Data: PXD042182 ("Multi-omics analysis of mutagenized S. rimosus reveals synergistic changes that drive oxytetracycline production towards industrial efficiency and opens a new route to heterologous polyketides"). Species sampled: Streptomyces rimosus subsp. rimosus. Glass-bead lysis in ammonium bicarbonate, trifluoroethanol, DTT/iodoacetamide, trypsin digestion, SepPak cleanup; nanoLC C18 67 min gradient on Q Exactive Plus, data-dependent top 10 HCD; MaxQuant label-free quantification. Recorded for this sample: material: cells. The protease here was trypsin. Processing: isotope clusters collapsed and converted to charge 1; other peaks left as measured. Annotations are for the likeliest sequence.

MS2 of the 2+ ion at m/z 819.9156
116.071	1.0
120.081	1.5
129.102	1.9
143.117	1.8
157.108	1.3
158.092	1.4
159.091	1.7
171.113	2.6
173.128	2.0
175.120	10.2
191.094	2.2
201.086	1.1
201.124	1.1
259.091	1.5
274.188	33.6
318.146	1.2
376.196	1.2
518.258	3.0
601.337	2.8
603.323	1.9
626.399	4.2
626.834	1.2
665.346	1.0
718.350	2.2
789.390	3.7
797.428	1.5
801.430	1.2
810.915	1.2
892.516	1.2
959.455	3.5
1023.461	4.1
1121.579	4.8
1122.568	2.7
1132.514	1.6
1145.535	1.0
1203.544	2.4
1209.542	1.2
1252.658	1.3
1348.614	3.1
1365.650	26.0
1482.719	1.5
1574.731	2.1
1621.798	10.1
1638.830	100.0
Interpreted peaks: {"175.120": "y1 +R", "274.188": "y2 +V", "518.258": "y4 +ED", "1482.719": "y12", "1121.579": "b9", "1365.650": "b11 +ED", "157.108": "y1-H2O", "158.092": "y1-NH3", "1348.614": "b11-NH3", "810.915": "prec-H2O 2+", "1638.830": "prec", "120.081": "Imm-F"}
Suggested sequence: RFVNVYLNDEDVR, 0.99
Modifications: none
Chemical formula: C72H111N21O23
Calculated monoisotopic mass: 1637.8162 Da
Error: +0.3 ppm
Intensity explained: 73%
Cleavages seen: 4 of 12
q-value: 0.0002
Protein's organism: Streptomyces rimosus
Precursor neutral mass: 1637.817 Da
Order not shown by the fragments: F2-D9, E10-D11